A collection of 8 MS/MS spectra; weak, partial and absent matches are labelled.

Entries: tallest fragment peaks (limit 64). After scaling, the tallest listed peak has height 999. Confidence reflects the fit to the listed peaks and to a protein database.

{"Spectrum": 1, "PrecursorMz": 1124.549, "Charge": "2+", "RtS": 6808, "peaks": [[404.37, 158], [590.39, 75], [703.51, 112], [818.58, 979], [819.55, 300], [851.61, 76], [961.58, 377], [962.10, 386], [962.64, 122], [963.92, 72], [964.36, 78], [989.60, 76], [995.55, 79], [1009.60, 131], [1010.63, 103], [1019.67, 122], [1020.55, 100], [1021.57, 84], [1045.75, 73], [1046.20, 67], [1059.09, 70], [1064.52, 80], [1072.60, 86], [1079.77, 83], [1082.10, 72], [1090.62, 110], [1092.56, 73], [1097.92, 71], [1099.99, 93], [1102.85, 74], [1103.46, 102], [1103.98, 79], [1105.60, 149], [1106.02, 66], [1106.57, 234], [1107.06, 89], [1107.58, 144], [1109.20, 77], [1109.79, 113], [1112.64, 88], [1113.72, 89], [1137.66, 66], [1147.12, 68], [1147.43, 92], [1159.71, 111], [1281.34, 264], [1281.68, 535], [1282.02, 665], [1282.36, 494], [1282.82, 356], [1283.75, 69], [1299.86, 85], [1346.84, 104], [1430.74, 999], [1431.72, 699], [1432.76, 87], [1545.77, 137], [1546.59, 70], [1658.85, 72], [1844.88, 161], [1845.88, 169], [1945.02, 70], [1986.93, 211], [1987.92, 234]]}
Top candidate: [iTRAQ8plex]-VWLDPNETNEIANAN[Deamidated]SR 35% / [iTRAQ8plex]-VWLDPNETNEIAN[Deamidated]ANSR 20% / [iTRAQ8plex]-VWLDPNETN[Deamidated]EIANANSR 15% / none of these 30%
Localization is not certain.
Ion assignments, taking the likeliest candidate: 989.60 y9; 1090.62 y10 +T; 1430.74 y13 +PNE; 1545.77 y14 +D; 1658.85 y15 +L; 1844.88 y16 +W; 404.37 b1 +[iTRAQ8plex]-V; 590.39 b2 +W; 703.51 b3 +L; 818.58 b4 +D; 1986.93 b15; 1072.60 y10-H2O; 819.55 b4 iso1; 1431.72 y13 iso1; 1546.59 y14 iso1; 1845.88 y16 iso1; 1987.92 b15 iso1

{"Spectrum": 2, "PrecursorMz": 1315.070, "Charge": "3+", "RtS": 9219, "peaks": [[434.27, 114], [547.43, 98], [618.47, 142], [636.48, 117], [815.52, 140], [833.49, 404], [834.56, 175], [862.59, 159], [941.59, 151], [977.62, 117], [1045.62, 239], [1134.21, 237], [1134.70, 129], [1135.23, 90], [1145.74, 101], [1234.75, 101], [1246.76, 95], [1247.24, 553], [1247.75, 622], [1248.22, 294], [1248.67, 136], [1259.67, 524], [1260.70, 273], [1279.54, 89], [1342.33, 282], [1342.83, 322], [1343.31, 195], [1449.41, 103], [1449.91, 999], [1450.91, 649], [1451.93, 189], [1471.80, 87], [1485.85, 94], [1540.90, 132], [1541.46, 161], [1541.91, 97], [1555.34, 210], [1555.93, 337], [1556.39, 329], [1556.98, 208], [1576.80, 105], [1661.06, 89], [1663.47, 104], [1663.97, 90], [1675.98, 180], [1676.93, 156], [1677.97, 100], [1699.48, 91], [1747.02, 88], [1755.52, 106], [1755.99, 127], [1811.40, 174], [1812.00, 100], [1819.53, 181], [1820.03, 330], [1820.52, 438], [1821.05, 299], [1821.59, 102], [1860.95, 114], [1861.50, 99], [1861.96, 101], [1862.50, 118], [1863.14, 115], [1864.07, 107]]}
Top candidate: [iTRAQ8plex]-ELASQPDVDGFLVGGASLK[iTRAQ8plex]PEFVDIINAK[iTRAQ8plex] at M+1 85% / none of these 15%
Ion assignments: 636.48 y3 +NAK[iTRAQ8plex]; 862.59 y5 +II; 977.62 y6 +D; 1449.91 y10; 941.59 y11++ +K[iTRAQ8plex]; 1134.21 y16++; 1342.33 y20++; 1449.41 y22++ +VD; 1555.34 y24++ +PD; 434.27 b1 +[iTRAQ8plex]-E; 547.43 b2 +L; 618.47 b3 +A; 833.49 b5 +SQ; 1045.62 b7 +PD; 1259.67 b9 +VD; 1576.80 b12 +GFL; 1675.98 b13 +V; 1860.95 b16 +GGA; 1247.24 b19++ +SLK[iTRAQ8plex]; 1540.90 b24++; 815.52 b5-H2O; 834.56 b5 iso1; 1260.70 b9 iso1; 1450.91 y10 iso1; 1676.93 b13 iso1

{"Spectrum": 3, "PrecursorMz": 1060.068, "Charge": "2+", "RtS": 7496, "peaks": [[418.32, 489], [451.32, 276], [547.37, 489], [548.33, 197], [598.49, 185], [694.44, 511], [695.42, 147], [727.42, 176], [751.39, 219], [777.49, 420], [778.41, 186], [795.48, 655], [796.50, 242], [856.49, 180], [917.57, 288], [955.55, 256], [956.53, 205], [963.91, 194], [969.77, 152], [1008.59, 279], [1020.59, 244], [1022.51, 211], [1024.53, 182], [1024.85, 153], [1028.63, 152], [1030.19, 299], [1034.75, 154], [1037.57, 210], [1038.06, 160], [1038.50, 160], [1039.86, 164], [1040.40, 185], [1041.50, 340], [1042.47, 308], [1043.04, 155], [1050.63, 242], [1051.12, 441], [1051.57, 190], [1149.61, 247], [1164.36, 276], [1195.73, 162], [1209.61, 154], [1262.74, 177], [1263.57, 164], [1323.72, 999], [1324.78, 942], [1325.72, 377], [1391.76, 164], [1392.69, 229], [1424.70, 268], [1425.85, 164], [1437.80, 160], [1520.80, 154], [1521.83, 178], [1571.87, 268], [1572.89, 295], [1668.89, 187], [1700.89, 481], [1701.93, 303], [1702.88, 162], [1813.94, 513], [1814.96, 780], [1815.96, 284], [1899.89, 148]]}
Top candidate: [iTRAQ8plex]-IEFTPEQIEEFK[iTRAQ8plex] at M+1 85% / none of these 15%
Ion assignments: 451.32 y1 +K[iTRAQ8plex]; 598.49 y2 +F; 727.42 y3 +E; 856.49 y4 +E; 1323.72 y8; 1424.70 y9 +T; 1571.87 y10 +F; 1700.89 y11 +E; 418.32 b1 +[iTRAQ8plex]-I; 547.37 b2 +E; 694.44 b3 +F; 795.48 b4 +T; 1149.61 b7 +PEQ; 1262.74 b8 +I; 1391.76 b9 +E; 1520.80 b10 +E; 1209.61 y7-NH3; 777.49 b4-H2O; 1050.63 parent-H2O++; 548.33 b2 iso1; 695.42 b3 iso1; 778.41 b4-H2O iso1; 796.50 b4 iso1; 1263.57 b8 iso1; 1324.78 y8 iso1; 1425.85 y9 iso1; 1521.83 b10 iso1; 1572.89 y10 iso1; 1701.93 y11 iso1

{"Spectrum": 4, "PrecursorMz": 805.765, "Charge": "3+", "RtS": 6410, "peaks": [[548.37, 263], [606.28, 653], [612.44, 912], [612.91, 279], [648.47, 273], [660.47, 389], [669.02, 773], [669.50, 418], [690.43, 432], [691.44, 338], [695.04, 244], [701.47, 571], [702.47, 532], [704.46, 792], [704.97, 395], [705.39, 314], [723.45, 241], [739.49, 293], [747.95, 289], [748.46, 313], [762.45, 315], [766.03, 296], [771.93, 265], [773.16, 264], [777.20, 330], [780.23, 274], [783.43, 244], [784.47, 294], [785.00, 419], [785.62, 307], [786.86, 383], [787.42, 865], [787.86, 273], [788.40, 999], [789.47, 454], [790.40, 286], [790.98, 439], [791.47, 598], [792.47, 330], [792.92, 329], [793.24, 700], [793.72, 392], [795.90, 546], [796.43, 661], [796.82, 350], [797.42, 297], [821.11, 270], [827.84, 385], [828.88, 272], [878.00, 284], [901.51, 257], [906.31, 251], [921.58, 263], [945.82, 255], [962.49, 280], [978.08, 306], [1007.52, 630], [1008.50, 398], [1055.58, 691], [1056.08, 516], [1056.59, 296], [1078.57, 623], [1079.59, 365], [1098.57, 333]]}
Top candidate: [iTRAQ8plex]-K[iTRAQ8plex]TQEQLASEMAELTAR at M+1 85% / none of these 15%
Ion assignments: 791.47 y7; 1007.52 y9 +SE; 1078.57 y10 +A; 548.37 b4++; 612.44 b5++ +Q; 669.02 b6++ +L; 704.46 b7++ +A; 747.95 b8++ +S; 878.00 b10++ +EM; 978.08 b12++ +AE; 660.47 y6 or y12++; 792.47 y7 iso1; 1008.50 y9 iso1; 1079.59 y10 iso1

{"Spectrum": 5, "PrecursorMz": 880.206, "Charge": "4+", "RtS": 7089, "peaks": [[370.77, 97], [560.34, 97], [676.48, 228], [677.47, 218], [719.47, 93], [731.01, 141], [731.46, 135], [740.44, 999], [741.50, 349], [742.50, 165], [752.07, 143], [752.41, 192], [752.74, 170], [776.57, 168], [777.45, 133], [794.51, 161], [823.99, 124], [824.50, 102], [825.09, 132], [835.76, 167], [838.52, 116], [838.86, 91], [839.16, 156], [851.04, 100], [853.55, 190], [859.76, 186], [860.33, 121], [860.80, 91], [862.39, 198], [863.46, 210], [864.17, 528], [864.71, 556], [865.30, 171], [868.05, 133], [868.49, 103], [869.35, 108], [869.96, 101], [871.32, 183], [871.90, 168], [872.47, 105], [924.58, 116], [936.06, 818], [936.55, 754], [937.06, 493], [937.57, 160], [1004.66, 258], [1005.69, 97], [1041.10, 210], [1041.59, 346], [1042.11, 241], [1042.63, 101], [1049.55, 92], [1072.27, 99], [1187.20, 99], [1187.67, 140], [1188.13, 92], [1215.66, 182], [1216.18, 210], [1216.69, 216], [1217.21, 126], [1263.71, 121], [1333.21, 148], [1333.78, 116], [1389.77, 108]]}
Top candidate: [iTRAQ8plex]-TTGIVLDSGDGVTHNVPIYEGYALPHAIM[Oxidation]R at M+1 45% / [iTRAQ8plex]-TTGIVLDSGDGVTHN[Deamidated]VPIYEGYALPHAIM[Oxidation]R 25% / none of these 30%
The 1 Da shift has two readings: isotope or deamidation.
Ion assignments, taking the likeliest candidate: 740.44 y6; 370.77 y6++; 853.55 y7 +L; 924.58 y8 +A; 823.99 y14++; 1049.55 y18++; 776.57 b5; 1004.66 b7 +LD; 1263.71 b10 +SGD; 936.06 b16++; 1187.20 b20++; 1215.66 b21++ +G; 864.71 y15-H2O++; 741.50 y6 iso1; 1005.69 b7 iso1

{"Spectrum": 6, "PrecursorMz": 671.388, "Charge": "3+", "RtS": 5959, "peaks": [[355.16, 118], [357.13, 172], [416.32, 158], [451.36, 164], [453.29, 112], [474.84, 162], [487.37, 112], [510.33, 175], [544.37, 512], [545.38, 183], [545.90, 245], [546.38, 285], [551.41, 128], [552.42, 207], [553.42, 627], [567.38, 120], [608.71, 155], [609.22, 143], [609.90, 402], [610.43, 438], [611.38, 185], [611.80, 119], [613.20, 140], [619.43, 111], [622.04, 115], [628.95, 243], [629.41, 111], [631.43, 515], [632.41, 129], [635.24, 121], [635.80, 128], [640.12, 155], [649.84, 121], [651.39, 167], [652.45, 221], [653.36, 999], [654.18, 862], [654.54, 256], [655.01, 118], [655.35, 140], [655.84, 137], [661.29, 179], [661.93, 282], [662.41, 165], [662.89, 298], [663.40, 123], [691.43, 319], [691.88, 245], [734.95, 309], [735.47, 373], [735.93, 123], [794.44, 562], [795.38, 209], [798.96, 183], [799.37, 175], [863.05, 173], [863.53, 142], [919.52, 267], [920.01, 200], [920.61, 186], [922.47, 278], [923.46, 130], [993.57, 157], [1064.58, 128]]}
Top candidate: AFK[iTRAQ8plex]ALIAAQYSGAQIR 99%
Ion assignments: 416.32 y3 +QIR; 487.37 y4 +A; 544.37 y5 +G; 631.43 y6 +S; 794.44 y7 +Y; 922.47 y8 +Q; 993.57 y9 +A; 1064.58 y10 +A; 651.39 b3 +AFK[iTRAQ8plex]; 474.84 b6++ +ALI; 510.33 b7++ +A; 545.90 b8++ +A; 609.90 b9++ +Q; 691.43 b10++ +Y; 734.95 b11++ +S; 798.96 b13++ +GA; 863.05 b14++ +Q; 919.52 b15++ +I; 545.38 y5 iso1; 632.41 y6 iso1; 795.38 y7 iso1; 923.46 y8 iso1

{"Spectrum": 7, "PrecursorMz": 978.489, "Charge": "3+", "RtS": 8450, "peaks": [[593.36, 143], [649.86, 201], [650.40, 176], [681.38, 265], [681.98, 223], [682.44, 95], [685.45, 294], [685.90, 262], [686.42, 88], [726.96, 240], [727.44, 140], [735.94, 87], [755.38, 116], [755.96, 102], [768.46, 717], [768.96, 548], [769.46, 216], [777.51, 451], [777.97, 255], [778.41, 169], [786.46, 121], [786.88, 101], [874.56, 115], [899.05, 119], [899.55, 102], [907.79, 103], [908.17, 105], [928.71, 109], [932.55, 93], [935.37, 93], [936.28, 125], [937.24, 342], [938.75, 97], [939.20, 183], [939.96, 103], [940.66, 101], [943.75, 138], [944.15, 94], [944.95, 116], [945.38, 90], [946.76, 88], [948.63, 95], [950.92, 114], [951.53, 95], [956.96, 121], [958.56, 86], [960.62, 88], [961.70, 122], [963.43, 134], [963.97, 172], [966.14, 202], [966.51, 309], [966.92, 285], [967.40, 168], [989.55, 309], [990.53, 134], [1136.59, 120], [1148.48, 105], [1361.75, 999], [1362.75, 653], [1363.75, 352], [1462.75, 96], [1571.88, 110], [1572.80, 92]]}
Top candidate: [iTRAQ8plex]-GHN[Deamidated]GWVTQIATTPQFPDMILSASR at M+1 80% / none of these 20%
Ion assignments: 777.51 y7; 989.55 y9 +PD; 1136.59 y10 +F; 1361.75 y12 +PQ; 681.38 y12++; 1462.75 y13 +T; 938.75 y17++; 593.36 b8++; 649.86 b9++ +I; 685.45 b10++ +A; 735.94 b11++ +T; 1571.88 b12 +T; 786.46 b12++; 899.05 b14++ +PQ; 874.56 y16++ or y8-H2O; 990.53 y9 iso1; 1362.75 y12 iso1; 1572.80 b12 iso1

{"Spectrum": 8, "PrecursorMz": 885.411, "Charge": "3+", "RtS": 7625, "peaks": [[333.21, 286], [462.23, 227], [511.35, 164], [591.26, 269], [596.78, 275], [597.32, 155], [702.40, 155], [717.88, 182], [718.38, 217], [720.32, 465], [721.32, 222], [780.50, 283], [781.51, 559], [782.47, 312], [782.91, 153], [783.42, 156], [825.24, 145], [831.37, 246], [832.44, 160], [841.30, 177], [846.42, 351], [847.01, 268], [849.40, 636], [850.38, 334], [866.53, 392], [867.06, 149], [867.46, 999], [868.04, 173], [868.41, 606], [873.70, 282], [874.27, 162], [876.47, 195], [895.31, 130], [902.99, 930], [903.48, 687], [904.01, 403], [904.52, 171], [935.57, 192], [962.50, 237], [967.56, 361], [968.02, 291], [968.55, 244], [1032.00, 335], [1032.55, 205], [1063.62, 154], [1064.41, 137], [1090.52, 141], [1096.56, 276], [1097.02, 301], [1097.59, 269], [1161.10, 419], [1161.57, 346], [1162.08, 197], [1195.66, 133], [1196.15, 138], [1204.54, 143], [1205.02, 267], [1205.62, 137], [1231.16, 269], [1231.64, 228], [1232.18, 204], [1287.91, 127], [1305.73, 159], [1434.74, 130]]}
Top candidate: [iTRAQ8plex]-M[Oxidation]QQNIQELEEQLEEEESAR at M+1 90%
Ion assignments: 333.21 y3 +SAR; 462.23 y4 +E; 591.26 y5 +E; 720.32 y6 +E; 849.40 y7 +E; 962.50 y8 +L; 1090.52 y9 +Q; 935.57 b5; 1063.62 b6 +Q; 1305.73 b8 +EL; 1434.74 b9 +E; 717.88 b9++; 846.42 b11++ +EQ; 902.99 b12++ +L; 967.56 b13++ +E; 1032.00 b14++ +E; 1097.02 b15++ +E; 1161.10 b16++ +E; 1205.02 b17++ +S; 702.40 y6-H2O; 831.37 y7-H2O; 1195.66 b17-H2O++; 1231.16 b18-H2O++; 721.32 y6 iso1; 832.44 y7-H2O iso1; 850.38 y7 iso1

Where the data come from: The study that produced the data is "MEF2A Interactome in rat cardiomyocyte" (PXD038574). The sample is from Rattus norvegicus. Sample details: strain: Sprague Dawley; material: primary neonatal cardiomyocytes; treatment: anti-Flag immunoprecipitation; medium: DMEM/F12 with 10% fetal bovine serum; mixed conditions: 3 Flag-MEF2A transfected and 3 non-transfected control IPs. Digested with trypsin. The mass spectrometer used was Orbitrap Fusion, with CID as the fragmentation method. Low-resolution MS/MS; allow 0.5 m/z on fragment masses.